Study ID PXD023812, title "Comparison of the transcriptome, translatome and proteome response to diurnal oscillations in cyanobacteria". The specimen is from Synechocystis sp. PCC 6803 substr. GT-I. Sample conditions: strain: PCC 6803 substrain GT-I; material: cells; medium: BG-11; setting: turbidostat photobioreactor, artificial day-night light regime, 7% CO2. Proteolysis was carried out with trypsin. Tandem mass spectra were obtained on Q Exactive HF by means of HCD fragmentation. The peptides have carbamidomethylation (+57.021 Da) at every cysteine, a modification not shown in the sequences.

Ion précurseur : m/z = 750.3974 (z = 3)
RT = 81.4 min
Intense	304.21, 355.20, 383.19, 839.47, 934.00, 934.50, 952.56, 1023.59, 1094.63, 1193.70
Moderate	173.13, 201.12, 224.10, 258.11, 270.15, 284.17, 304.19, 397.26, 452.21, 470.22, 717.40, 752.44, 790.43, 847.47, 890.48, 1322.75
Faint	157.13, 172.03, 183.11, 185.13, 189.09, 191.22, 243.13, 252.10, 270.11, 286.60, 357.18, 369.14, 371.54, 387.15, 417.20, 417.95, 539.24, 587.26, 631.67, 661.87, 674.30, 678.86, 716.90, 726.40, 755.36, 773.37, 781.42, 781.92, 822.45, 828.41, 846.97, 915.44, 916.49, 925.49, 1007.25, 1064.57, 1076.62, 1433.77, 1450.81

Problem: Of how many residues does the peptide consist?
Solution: The peptide is 21 residues long.

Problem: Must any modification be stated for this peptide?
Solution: Yes. On the peptide: cyclisation to pyroglutamate on the N-terminus.

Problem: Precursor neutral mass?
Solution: 2248.170 Da = 3 × (m/z − 1.00728).

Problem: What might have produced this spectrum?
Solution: (-17.03)-QSALSSLEQEVAALSNQILHK
Est. probability: 99%

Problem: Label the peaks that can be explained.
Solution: {"1094.63": "y10", "1023.59": "y9", "355.20": "a4", "839.47": "y7", "934.50": "y17^2 M+1", "952.56": "y8", "383.19": "b4", "1193.70": "y11", "934.00": "y17^2", "470.22": "b5", "890.48": "y16^2", "1322.75": "y12", "284.17": "y2", "258.11": "internal EQ", "397.26": "y3", "790.43": "y14^2", "752.44": "y6", "717.40": "y13-NH3^2", "847.47": "y15^2 M+1", "201.12": "internal LS", "452.21": "b5-H2O", "173.13": "internal LS-CO", "846.97": "y15^2", "270.11": "b3", "781.92": "y14-H2O^2 M+1", "183.11": "internal LS-H2O", "1450.81": "y13", "357.18": "internal QEV", "925.49": "y17-NH3^2", "1433.77": "y13-NH3", "539.24": "b6-H2O", "369.14": "internal EQE-H2O", "252.10": "b3-H2O", "781.42": "y14-H2O^2", "387.15": "internal EQE", "243.13": "internal LE", "661.87": "y12^2", "822.45": "y7-NH3", "716.90": "y13-H2O^2", "157.13": "internal AL-CO", "1076.62": "y10-H2O", "185.13": "internal AL", "417.20": "internal SSLE"}